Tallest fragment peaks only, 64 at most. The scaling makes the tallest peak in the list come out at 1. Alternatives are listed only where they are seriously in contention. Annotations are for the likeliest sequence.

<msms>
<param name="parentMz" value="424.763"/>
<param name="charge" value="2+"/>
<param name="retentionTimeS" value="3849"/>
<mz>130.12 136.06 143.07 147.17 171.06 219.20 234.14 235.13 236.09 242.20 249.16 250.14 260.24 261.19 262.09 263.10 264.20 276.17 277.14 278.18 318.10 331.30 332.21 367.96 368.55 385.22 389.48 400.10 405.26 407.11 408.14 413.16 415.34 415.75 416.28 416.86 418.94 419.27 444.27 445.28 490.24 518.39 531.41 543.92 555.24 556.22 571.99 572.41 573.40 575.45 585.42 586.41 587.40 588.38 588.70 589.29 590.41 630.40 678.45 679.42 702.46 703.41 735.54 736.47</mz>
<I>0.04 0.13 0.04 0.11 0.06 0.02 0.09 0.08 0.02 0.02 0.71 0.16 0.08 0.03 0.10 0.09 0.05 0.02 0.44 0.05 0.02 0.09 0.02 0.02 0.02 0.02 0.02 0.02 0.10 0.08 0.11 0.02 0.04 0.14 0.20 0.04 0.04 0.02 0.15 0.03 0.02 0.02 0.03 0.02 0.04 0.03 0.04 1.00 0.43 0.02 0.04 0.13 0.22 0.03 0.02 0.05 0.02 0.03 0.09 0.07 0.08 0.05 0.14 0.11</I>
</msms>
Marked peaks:
147.17: y1+ +K
260.24: y2+ +I
331.30: y3+ +A
444.27: y4+ +L
572.41: y5+ +Q
735.54: y6+ +Y
277.14: b2+ +LY
405.26: b3+ +Q
518.39: b4+ +L
589.29: b5+ +A
702.46: b6+ +I
130.12: y1-NH3+
242.20: y2-H2O+
249.16: a2+
415.75: parent-H2O++
136.06: immonium Y
445.28: y4+ 13C
573.40: y5+ 13C
590.41: b5+ 13C
Best hit: LYQLAIK
Est. probability: 0.99
Other candidates: nothing close
Modifications: none
Explained intensity: 60%
Bonds covered: 6 of 6
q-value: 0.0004
From protein: phosphatidate cytidylyltransferase (AB1Y20_013030, A0AB34IM91)
Taxon: Prymnesium parvum
Order taken from the database: none

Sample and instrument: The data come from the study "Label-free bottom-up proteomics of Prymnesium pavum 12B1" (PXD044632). This one is from Prymnesium parvum. The sample: strain: 12B1; material: lyophilized cell pellet; extract: tryptic peptides (urea/SDS lysate). The proteins had been digested by trypsin. Fragment spectra were generated by CID and measured on Orbitrap Fusion. The fragment scans are low resolution (about ±0.5 m/z).